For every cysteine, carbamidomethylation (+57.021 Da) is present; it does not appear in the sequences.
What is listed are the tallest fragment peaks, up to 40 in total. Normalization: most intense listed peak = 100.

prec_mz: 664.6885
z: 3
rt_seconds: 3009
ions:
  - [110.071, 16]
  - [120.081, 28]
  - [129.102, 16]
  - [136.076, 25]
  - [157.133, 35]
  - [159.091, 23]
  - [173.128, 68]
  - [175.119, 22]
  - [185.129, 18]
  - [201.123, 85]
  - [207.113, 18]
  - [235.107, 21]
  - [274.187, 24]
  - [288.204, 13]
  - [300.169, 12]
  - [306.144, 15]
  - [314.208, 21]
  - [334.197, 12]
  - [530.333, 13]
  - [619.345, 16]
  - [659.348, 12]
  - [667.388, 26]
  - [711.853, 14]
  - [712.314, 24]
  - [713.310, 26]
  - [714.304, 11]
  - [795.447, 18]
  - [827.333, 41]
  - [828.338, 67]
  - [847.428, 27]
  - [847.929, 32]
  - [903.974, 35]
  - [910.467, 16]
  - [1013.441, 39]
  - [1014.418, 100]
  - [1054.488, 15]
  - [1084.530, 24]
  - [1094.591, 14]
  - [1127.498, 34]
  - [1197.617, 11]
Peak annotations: 175.12: y1 +R, 288.20: y2 +I, 530.33: y4 +IE, 667.39: y5 +H, 334.20: y5++, 795.45: y6 +Q, 1094.59: y9 +DAL, 1084.53: b10, 1197.62: b11 +L, 110.07: H immonium
Peptide call: DTLRPSDLDALQHIEIR
Match confidence: probable
Formula: C85H142N26O29; Error: +0.0 ppm; Cleavages seen: 7 of 16; Stretches of unproven order: D1-L8, D9-A10, I14-E15

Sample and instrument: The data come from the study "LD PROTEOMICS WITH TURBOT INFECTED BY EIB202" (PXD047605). Origin (species): Scophthalmus maximus. Sample conditions: material: liver lipid droplets; time: 48 hours post-injection; treatment: PBS injection (control). Digestion of the proteins employed trypsin. The instrument in this experiment was Q Exactive HF; ions were fragmented by HCD.